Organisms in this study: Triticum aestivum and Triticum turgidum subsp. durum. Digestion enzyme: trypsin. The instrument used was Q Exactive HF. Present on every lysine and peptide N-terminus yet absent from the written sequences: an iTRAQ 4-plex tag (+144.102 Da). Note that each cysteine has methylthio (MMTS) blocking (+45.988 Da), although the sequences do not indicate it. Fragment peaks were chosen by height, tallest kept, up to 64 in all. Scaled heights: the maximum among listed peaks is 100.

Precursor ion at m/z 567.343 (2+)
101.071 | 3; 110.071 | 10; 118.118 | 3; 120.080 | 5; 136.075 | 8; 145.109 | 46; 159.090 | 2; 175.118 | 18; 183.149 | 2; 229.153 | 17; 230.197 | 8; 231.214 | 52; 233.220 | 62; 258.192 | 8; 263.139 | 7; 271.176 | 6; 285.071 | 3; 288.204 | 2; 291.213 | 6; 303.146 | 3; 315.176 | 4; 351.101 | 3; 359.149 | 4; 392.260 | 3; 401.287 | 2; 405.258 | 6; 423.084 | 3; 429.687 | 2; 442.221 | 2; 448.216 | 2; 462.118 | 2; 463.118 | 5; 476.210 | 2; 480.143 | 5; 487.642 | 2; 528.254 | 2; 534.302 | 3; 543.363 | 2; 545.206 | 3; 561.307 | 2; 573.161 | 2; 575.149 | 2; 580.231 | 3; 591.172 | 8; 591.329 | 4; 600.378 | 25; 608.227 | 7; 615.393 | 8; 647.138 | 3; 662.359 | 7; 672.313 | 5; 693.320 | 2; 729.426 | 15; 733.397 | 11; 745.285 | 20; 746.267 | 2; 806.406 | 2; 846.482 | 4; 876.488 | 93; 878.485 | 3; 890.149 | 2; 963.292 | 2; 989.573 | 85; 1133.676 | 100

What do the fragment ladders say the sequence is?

The precursor's neutral mass is 1132.671 Da, given m/z 567.343 and charge 2+.

The y-ion series, read from the C-terminus, with a start of 19.018 (water plus a proton):
y1 175.118: +156.100 = R
y2 288.204: +113.086 = L/I
y3 401.287: +113.083 = L/I
y5 543.363: +142.076 = possibly A + A
y6 600.378: +57.015 = G
y7 729.426: +129.048 = E
y8 876.488: +147.062 = F
Spacing between the final y ion and MH+: 257.19 = L/I with the terminal +144.10

b series, reading in from the N-terminus, initial value a proton (1.007):
b1 258.192: +257.185 = L/I with the terminal +144.10
b2 405.258: +147.066 = F
b3 534.302: +129.044 = E
b4 591.329: +57.027 = G
b5 662.359: +71.030 = A
b6 733.397: +71.038 = A
b7 846.482: +113.085 = L/I
The whole peptide (MH+ - H2O) lies 269.19 above the last b ion, matching a gap that fits L/I + R (order open)

The assignment is IFEGAALLR, and calculation gives its mass as 1132.673 Da. Note that the steps do not separate L from I.

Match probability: 0.99
What each peak is: 120.080: immonium F, 145.109: cleaved tag, 175.118: y1, 230.197: a1, 258.192: b1, 271.176: y2-NH3, 288.204: y2, 401.287: y3, 405.258: b2, 534.302: b3, 543.363: y5, 591.329: b4, 600.378: y6, 662.359: b5, 729.426: y7, 733.397: b6, 846.482: b7, 876.488: y8, 1133.676: p